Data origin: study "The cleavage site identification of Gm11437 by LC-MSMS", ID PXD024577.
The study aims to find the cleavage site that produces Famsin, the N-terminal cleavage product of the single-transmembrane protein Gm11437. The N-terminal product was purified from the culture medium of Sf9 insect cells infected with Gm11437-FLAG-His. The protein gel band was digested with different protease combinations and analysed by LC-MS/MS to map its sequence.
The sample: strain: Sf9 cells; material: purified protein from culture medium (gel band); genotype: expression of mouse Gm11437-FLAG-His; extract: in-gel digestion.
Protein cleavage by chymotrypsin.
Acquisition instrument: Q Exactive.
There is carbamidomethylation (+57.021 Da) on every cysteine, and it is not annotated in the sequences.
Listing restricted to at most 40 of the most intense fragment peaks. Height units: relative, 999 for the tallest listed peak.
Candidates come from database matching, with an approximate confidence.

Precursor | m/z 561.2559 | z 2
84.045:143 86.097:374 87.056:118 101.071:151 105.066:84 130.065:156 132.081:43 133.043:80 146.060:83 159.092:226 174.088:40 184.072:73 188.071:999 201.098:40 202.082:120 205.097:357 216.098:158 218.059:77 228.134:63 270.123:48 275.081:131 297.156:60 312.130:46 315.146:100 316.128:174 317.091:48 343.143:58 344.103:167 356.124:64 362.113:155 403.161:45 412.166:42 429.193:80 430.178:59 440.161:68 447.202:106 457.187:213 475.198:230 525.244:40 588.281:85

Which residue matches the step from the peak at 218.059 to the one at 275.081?
The match is glycine (G): gap 57.022, residue mass 57.021.

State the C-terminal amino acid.
Tryptophan, written W.

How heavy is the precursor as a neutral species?
1120.497 Da = 2 × (m/z − 1.00728).

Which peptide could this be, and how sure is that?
{"CGGSLINSQW": 0.99}

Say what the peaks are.
* 84.045 = imm. Q-NH3
* 86.097 = imm. L/I
* 87.056 = imm. N
* 101.071 = imm. Q
* 133.043 = a1
* 159.092 = imm. W
* 174.088 = internal NS-CO
* 184.072 = internal NS-H2O
* 202.082 = internal NS
* 205.097 = y1
* 216.098 = internal SQ
* 218.059 = b2
* 228.134 = internal IN
* 275.081 = b3
* 315.146 = y2-H2O
* 316.128 = y2-NH3
* 344.103 = b4-H2O
* 362.113 = b4
* 403.161 = y3-NH3
* 447.202 = a5
* 457.187 = b5-H2O
* 475.198 = b5
* 588.281 = b6

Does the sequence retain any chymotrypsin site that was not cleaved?
Missed after L5; count 1.